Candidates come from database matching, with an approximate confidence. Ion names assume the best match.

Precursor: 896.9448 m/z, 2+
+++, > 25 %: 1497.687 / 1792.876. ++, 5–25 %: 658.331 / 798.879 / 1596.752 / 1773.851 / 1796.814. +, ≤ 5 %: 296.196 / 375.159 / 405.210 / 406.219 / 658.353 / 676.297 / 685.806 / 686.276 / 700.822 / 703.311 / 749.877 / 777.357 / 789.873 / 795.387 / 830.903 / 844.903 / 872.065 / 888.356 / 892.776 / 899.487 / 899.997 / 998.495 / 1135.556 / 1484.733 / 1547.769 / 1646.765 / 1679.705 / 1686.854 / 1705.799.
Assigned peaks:
658.33 y5+
795.39 y6+
700.82 y11++
1497.69 y12+
1596.75 y13+
798.88 y13++
296.20 b3+
998.50 b9+
1135.56 b10+
1646.77 b14+
789.87 y13-H2O++
1792.88 precursor+
Peptide: PVVPNYDNVHPNYHK
P(correct): 90%
Mods: none | Elemental formula: C82H117N23O23 | Mass error: +3.2 ppm | Share of listed intensity explained: 79% | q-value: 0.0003 | From protein: Eukaryotic translation initiation factor 3 subunit L (Eif3l, Q8QZY1) | Termini: one end was not made by the enzyme

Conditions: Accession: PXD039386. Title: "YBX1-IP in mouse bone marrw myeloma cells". Species sampled: Mus musculus. Conditions of this sample: material: bone marrow myeloma cells; treatment: immunoprecipitation with anti-YBX1 antibody; extract: YBX1 immunoprecipitate, in-gel trypsin digest. Protease for the digest: trypsin. Data were collected with CID fragmentation on Q Exactive HF.